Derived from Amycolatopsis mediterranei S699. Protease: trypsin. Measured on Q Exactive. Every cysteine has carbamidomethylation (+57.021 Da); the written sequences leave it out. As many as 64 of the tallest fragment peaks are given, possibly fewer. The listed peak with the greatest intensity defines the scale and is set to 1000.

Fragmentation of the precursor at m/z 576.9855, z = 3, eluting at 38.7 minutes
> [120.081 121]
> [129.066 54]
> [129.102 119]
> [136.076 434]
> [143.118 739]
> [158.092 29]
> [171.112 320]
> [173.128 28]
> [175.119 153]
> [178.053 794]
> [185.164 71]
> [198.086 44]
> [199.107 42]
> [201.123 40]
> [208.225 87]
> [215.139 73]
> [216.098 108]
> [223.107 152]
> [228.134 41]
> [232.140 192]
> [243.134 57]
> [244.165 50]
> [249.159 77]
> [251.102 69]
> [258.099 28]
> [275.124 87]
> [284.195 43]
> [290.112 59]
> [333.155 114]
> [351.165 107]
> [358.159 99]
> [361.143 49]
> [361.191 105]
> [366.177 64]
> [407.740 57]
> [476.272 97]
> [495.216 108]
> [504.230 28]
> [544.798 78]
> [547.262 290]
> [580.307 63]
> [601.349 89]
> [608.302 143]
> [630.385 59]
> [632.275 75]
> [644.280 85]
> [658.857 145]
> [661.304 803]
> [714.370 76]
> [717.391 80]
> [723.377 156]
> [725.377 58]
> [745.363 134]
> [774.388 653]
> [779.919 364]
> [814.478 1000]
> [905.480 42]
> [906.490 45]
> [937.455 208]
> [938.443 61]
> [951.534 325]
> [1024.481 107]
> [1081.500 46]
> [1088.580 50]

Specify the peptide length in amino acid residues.
Residues: 16.

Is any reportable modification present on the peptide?
No, none.

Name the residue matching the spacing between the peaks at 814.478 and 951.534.
A difference of 137.056 is observed; it matches histidine (H), residue mass 137.059.

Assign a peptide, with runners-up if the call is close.
#1 AVLEDIHHPSGLALTR (99%)

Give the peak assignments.
175.12 y_1
630.39 y_6
814.48 y_8
407.74 y_8(2+)
951.53 y_9
476.27 y_9(2+)
544.80 y_10(2+)
601.35 y_11(2+)
658.86 y_12(2+)
723.38 y_13(2+)
779.92 y_14(2+)
171.11 b_2
284.20 b_3
158.09 y_1-NH3
714.37 y_13-H2O(2+)
143.12 a_2
358.16 LED internal
366.18 DIH internal
495.22 EDIH internal

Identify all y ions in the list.
y1, y6, y8, y9, y10, y11, y12, y13 and y14.